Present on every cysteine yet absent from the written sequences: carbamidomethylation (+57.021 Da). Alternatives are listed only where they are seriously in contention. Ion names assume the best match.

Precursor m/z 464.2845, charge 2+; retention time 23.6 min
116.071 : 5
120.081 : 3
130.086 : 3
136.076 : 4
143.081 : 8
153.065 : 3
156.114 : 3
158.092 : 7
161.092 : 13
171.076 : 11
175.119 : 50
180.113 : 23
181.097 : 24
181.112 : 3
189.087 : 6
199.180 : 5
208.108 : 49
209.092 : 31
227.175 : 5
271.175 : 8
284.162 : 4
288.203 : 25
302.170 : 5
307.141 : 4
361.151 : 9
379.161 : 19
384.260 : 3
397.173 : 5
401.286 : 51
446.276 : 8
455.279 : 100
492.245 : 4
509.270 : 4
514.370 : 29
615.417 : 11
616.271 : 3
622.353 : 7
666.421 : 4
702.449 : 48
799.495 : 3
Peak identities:
175.119 y1
288.203 y2
401.286 y3
514.370 y4
615.417 y5
702.449 y6
799.495 y7
158.092 y1-NH3
271.175 y2-NH3
384.260 y3-NH3
208.108 b2-H2O
209.092 b2-NH3
397.173 b4-NH3
509.270 b5-H2O
622.353 b6-H2O
455.279 prec-H2O^2+
161.092 int. ST-CO
171.076 int. ST-H2O
189.087 int. ST
199.180 int. IL-CO
227.175 int. IL
284.162 int. STI-H2O
302.170 int. STI
Potential peptides:
1. QPSTILLR (prob. 0.99)
Modified residues: none
Chemical formula: C41H74N12O12
Monoisotopic mass: 926.5549 Da
Mass error: -0.5 ppm
Intensity explained: 79%
Backbone bonds with an ion: 7 of 7
Observed mass: 926.554 Da

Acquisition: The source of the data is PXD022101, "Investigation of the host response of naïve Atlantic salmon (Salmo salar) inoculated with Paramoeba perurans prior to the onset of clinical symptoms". The sample was obtained from Salmo salar. Serum diluted in Tris/SDS buffer, reduced with DTT, FASP clean-up, iodoacetamide alkylation, trypsin digestion, C18 StageTip desalting; 60 min C18 nanoLC gradient, Q Exactive data-dependent top-12 HCD, label-free. Conditions of this sample: material: blood serum. Cleavage enzyme: trypsin. Fragmentation was carried out by HCD, with Q Exactive as the instrument.